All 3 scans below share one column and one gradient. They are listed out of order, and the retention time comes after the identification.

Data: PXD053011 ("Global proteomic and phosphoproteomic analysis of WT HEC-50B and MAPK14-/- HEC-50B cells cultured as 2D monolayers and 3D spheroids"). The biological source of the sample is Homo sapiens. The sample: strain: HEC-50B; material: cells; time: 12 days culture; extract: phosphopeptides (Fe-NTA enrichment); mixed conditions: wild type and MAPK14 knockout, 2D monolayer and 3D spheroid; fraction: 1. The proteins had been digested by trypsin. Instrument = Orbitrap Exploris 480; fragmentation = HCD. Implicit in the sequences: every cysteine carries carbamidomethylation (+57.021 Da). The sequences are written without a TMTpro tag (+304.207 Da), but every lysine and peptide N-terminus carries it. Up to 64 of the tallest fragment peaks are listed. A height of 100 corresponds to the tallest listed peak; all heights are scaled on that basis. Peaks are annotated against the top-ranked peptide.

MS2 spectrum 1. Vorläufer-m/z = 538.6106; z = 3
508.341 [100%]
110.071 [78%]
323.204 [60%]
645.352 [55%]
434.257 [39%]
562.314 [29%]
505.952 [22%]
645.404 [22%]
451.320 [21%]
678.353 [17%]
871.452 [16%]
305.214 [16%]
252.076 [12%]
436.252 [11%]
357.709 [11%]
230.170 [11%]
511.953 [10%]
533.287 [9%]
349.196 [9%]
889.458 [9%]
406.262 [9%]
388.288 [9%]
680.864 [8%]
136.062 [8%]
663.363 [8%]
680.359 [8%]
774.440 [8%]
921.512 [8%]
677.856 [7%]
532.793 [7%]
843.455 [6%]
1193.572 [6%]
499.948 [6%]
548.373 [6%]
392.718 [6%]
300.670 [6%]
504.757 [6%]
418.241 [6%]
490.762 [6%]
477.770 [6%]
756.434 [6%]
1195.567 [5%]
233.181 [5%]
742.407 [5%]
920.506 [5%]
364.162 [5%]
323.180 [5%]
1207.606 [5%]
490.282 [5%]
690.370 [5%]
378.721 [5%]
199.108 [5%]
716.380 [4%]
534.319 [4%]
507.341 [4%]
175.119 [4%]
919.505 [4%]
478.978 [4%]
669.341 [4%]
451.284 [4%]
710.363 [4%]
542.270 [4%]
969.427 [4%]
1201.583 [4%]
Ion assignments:
- 451.320: y1
- 508.341: y2
- 645.404: y3
- 323.204: y3²⁺
- 774.440: y4
- 436.252: y5²⁺
- 434.257: b1
- 562.314: b2
- 969.427: b5
- 756.434: y4-H2O
- 378.721: y4-H2O²⁺
- 477.770: y6-H3PO4²⁺
- 645.352: b3-H3PO4
- 742.407: b4-H3PO4
- 871.452: b5-H3PO4
- 504.757: b6-H3PO4²⁺
- 406.262: a1
- 534.319: a2
- 505.952: p-H3PO4³⁺
- 364.162: int PEH
- 110.071: imm. H
- 305.214: cleaved tag
Candidate: EQT[Phospho]PEHGK
Posterior probability: 0.99
tR = 25.4 min

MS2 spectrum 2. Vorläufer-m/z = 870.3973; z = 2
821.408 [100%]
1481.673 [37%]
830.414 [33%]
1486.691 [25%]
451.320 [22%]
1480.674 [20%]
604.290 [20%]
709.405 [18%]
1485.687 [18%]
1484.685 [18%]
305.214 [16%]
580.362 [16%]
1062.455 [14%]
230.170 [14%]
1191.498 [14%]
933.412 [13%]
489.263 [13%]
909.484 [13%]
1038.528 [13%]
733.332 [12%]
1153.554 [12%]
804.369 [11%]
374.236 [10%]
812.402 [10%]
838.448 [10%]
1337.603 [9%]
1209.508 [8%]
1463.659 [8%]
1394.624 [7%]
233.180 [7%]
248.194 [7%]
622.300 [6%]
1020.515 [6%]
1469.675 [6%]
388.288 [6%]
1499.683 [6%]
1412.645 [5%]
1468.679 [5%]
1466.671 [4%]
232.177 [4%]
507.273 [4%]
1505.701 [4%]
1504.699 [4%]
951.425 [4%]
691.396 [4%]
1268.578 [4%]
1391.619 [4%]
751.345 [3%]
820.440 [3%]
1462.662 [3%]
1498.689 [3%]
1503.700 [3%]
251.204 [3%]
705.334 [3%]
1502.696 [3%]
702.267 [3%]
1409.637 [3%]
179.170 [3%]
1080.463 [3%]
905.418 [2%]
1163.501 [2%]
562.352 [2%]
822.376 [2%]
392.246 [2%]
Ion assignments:
- 451.320: y1
- 580.362: y2
- 709.405: y3
- 838.448: y4
- 562.352: y2-H2O
- 691.396: y3-H2O
- 820.440: y4-H2O
- 804.369: b5-H3PO4
- 933.412: b6-H3PO4
- 1062.455: b7-H3PO4
- 1191.498: b8-H3PO4
- 821.408: p-H3PO4²⁺
- 305.214: cleaved tag
Candidate: GS[Phospho]EEDEEEK
Posterior probability: 0.85
Other candidates: S[Phospho]GEEDEEEK (prob. 0.10)
tR = 31.4 min

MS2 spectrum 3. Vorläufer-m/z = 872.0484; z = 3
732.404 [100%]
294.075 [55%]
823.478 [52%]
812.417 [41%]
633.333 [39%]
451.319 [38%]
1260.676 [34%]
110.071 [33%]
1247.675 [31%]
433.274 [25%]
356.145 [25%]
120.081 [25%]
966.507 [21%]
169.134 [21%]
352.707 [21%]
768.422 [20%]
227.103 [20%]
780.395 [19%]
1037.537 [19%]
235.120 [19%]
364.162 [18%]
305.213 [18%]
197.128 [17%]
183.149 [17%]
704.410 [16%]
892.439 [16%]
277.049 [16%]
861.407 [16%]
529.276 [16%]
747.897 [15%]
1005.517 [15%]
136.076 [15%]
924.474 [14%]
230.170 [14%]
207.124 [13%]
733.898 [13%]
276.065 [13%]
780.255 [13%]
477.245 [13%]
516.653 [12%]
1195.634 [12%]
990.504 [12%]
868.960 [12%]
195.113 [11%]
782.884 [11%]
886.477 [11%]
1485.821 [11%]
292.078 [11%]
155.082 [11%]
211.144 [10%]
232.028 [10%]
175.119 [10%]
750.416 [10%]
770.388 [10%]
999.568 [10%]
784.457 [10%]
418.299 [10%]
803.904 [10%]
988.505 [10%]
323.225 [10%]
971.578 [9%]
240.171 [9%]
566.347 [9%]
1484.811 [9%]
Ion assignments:
- 294.075: y2
- 780.255: y6
- 433.274: b1
- 861.407: b12²⁺
- 276.065: y2-H2O
- 633.333: b3-H3PO4
- 732.404: b4-H3PO4
- 886.477: b6-H3PO4
- 999.568: b7-H3PO4
- 1260.676: b9-H3PO4
- 747.897: b11-H3PO4²⁺
- 812.417: b12-H3PO4²⁺
- 868.960: b13-H3PO4²⁺
- 356.145: int PEE
- 364.162: int PHE
- 477.245: int PHEI
- 529.276: int PGIFN
- 110.071: imm. H
- 120.081: imm. F
- 305.213: cleaved tag
Candidate: QMS[Phospho]VPGIFNPHEIPEEMCD
Posterior probability: 0.99
tR = 77.6 min